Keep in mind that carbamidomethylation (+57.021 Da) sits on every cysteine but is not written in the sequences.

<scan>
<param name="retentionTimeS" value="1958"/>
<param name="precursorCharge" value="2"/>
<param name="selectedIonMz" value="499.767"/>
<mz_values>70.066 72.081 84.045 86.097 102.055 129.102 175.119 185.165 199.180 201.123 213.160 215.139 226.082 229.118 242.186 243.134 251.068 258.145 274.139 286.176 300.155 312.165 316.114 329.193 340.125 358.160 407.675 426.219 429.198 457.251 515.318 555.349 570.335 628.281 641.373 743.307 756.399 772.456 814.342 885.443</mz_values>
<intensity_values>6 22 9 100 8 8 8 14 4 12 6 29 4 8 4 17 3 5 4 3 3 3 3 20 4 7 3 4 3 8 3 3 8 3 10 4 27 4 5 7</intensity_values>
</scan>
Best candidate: IEDALQPGR 99%
Formula: C42H71N13O15
Theoretical neutral mass: 997.5193 Da
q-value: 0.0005
From protein: fructose-bisphosphatase (PLOB_00000866, A0ABN8N9A2)
Organism: Porites lobata
Measured neutral mass: 997.519 Da
Cleavage: one end was not made by the enzyme
Order not fixed by the main ion series: P7-G8
Peak annotations:
| m/z | ion |
|---|---|
| 70.066 | imm P |
| 84.045 | imm E-18 |
| 86.097 | imm L/I |
| 102.055 | imm E |
| 175.119 | y1 |
| 215.139 | a2 |
| 243.134 | b2 |
| 300.155 | int DAL |
| 312.165 | y3-17 |
| 316.114 | int EDA |
| 329.193 | y3 |
| 358.160 | b3 |
| 429.198 | b4 |
| 457.251 | y4 |
| 570.335 | y5 |
| 641.373 | y6 |
| 756.399 | y7 |
| 885.443 | y8 |

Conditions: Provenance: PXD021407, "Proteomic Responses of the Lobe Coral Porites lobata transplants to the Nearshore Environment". Source organism: Porites lobata. Sample conditions: material: coral fragment; extract: host S9 post-mitochondrial protein fraction, tryptic digest. Protein digestion was performed with trypsin. Which instrument and fragmentation? Q Exactive and HCD.